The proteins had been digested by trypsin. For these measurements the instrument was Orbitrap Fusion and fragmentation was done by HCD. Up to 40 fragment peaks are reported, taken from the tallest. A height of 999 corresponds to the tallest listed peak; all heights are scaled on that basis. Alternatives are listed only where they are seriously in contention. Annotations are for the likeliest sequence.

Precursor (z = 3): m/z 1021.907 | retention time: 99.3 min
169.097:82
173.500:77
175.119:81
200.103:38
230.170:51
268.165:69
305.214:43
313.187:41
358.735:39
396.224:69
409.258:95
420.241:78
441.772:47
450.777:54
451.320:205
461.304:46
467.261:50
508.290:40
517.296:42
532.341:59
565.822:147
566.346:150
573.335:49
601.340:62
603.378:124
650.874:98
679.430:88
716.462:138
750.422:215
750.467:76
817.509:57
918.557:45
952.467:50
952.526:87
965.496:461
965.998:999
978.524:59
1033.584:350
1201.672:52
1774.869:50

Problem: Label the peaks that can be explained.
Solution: 1033.58 -> b8, 451.32 -> y1, 566.35 -> y2, 716.46 -> b5, 603.38 -> b4, 679.43 -> y3, 952.53 -> y6, 750.47 -> y4, 396.22 -> internal PAVQ, 268.17 -> internal PAV, 532.34 -> b3, 817.51 -> b6, 1201.67 -> b10, 467.26 -> internal PAVQA, 461.30 -> b2, 918.56 -> b7, 305.21 -> whole tag, 313.19 -> internal QAI

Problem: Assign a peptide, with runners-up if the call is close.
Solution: [TMTpro]-GVAALTTDPAVQAIVLDTASDALDK[TMTpro]
Confidence: secure, 99%

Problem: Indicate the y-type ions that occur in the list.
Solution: y1, y2, y3, y4 and y6.

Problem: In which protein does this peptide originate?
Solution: Talin 1 (Tln1, G3V852), residues 1186 to 1210; number of other genes with the same peptide: 1.